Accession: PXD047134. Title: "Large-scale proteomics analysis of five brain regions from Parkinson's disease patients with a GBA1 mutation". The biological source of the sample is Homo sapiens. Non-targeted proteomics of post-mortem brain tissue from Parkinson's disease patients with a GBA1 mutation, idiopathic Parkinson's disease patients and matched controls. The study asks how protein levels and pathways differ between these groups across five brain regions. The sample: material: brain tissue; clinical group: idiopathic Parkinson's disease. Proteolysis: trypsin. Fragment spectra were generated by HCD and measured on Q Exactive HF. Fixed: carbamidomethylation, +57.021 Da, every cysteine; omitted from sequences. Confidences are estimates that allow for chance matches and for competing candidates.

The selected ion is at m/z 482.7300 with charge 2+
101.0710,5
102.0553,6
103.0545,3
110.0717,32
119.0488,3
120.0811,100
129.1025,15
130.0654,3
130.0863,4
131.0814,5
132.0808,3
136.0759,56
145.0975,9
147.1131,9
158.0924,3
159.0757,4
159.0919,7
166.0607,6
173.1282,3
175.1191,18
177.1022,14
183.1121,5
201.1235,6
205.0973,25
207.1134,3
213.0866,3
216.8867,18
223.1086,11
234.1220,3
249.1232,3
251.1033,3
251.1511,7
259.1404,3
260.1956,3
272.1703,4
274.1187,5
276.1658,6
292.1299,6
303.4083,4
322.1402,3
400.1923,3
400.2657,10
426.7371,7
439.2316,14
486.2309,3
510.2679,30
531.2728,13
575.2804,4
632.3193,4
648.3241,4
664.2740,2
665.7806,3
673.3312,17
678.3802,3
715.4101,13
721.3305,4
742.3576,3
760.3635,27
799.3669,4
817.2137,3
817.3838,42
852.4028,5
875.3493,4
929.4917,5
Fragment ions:
120.0811 → immonium F
136.0759 → immonium Y
158.0924 → y1-NH3
175.1191 → y1
177.1022 → a2
205.0973 → b2
223.1086 → int(SY-CO)
251.1033 → int(SY)
259.1404 → y2-NH3
274.1187 → b3-H2O
276.1658 → y2
292.1299 → b3
322.1402 → int(SYA)
400.1923 → y7-H2O²⁺
439.2316 → y3
510.2679 → y4
673.3312 → y5
742.3576 → y6-H2O
760.3635 → y6
799.3669 → y7-H2O
817.3838 → y7
Peptide call: FGSYAYTR
Est. probability: 99%
Calculated monoisotopic mass: 963.4450 Da; Error: +0.4 ppm; Protein: Gamma-aminobutyric acid receptor subunit alpha-1 (GABRA1, P14867); Residues: 184-191; Species: Homo sapiens; Neutral mass: 963.445 Da; Residues whose order the peaks leave open: none